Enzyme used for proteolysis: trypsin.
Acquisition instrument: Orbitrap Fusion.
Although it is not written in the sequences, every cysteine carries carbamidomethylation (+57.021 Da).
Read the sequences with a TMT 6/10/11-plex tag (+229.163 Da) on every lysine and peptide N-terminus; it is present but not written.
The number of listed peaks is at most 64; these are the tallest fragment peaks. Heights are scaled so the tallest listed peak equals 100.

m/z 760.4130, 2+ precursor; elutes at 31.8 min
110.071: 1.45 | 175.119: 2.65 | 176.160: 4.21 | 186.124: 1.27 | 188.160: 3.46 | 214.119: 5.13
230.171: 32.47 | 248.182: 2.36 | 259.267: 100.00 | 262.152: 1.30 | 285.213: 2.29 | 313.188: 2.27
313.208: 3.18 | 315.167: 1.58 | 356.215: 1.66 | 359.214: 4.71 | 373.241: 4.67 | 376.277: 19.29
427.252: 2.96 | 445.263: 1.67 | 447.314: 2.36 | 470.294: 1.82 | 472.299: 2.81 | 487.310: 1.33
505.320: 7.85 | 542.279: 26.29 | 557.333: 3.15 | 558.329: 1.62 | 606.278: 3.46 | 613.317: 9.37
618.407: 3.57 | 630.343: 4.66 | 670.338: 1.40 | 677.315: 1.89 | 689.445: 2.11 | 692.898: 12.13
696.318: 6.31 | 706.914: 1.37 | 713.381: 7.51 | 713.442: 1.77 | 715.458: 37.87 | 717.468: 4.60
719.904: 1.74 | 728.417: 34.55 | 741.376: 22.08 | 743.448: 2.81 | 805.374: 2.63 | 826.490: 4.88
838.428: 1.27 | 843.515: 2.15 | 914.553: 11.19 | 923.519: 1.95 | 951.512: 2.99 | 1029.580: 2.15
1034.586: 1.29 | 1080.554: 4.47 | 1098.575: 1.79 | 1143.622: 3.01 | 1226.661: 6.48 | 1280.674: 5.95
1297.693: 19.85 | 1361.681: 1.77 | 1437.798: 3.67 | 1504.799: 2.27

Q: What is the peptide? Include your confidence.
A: M[Oxidation]NDAQPLEK 0.99

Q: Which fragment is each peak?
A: 715.46: y4, 728.42: precursor-CH4SO++, 230.17: tag ion, 542.28: b3-CH4SO, 741.38: b5-CH4SO, 376.28: y1, 914.55: y6, 613.32: b4-CH4SO, 505.32: y2, 826.49: y5-NH3, 1080.55: b8-CH4SO, 618.41: y3, 606.28: b3, 1143.62: y8, 951.51: b7-CH4SO, 427.25: b2-CH4SO, 805.37: b5, 843.52: y5, 1029.58: y7, 677.32: b4, 487.31: y2-H2O, 838.43: b6-CH4SO

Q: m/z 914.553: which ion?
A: m/z: 914.553 | Ion: y6 | Description: the last 6 residues (AQPLEK), charge 1+